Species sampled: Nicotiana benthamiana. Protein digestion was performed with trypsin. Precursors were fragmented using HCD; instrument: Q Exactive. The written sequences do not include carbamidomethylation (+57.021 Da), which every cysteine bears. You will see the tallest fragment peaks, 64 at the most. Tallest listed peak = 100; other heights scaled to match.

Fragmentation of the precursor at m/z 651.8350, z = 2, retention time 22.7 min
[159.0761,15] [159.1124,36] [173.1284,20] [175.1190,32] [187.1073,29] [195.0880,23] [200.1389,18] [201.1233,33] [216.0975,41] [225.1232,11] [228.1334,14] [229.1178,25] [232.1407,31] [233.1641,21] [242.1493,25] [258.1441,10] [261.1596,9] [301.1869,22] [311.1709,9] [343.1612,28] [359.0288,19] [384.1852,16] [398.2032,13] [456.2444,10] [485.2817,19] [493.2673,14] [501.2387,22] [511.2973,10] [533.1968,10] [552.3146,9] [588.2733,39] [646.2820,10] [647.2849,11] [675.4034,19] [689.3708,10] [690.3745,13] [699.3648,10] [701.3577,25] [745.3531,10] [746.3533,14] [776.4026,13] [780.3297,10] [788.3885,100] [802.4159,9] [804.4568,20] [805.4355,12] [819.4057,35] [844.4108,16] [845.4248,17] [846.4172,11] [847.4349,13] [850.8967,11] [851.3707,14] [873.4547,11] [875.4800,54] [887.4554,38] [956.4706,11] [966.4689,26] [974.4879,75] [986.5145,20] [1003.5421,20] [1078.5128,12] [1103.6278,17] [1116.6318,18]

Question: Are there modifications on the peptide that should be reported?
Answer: No reportable modification.

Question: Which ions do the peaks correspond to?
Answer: 175.1190 = y1, 232.1407 = y2, 501.2387 = y5, 588.2733 = y6, 701.3577 = y7, 788.3885 = y8, 887.4554 = y9, 974.4879 = y10, 159.0761 = b2, 216.0975 = b3, 956.4706 = y10-H2O, 311.1709 = b4-H2O, 398.2032 = b5-H2O, 228.1334 = GGL internal, 258.1441 = GLS internal

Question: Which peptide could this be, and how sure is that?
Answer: TGGLSVSLSGPDGR (99%)